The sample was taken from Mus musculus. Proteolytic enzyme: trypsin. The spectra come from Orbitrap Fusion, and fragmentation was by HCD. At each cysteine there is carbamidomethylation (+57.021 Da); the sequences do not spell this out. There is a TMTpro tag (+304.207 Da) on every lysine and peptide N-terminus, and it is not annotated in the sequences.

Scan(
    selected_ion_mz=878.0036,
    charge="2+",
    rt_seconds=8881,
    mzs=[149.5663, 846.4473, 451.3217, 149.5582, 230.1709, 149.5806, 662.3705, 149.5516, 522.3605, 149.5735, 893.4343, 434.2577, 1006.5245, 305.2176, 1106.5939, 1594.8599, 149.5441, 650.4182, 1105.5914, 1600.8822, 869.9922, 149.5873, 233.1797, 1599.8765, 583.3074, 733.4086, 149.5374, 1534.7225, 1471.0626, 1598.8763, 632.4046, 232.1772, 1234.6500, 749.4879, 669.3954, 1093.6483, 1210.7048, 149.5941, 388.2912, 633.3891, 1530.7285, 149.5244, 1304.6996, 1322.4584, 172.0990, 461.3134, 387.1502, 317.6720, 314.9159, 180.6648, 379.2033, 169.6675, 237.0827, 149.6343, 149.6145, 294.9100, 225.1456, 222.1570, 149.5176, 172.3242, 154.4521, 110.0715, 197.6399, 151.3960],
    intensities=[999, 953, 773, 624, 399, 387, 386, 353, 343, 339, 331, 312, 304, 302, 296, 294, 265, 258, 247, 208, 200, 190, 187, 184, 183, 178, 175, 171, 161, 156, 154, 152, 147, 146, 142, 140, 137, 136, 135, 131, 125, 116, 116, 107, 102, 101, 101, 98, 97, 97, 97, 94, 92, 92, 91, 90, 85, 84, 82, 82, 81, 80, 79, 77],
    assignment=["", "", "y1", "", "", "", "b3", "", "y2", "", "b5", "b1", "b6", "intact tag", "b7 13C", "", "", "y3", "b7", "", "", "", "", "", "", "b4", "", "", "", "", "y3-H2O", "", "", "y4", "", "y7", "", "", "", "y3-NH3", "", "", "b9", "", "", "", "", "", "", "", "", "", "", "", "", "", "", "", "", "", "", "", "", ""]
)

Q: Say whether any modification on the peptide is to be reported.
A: No.

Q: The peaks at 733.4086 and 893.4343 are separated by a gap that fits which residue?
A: The residue mass of cysteine (C) with carbamidomethylation is 160.0306, which matches the gap of 160.0257.

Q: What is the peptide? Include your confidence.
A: EIDACIVQAK
Confidence: very strong
Other candidates: none in contention